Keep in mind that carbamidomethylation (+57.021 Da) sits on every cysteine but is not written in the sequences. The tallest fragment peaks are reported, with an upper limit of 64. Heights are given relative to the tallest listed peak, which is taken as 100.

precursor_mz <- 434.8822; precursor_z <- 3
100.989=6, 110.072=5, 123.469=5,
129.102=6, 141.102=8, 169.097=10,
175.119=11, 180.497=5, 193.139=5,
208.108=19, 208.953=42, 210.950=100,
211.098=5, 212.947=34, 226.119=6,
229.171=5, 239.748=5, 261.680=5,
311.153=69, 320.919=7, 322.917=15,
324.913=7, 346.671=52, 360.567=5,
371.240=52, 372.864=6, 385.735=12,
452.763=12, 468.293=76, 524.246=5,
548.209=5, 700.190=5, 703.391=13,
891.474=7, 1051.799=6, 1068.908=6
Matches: not identified
Observed mass: 1301.625 Da

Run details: The sample was obtained from Homo sapiens. Sample details: material: cultured cells (cell line). Spectra were acquired on Q Exactive HF.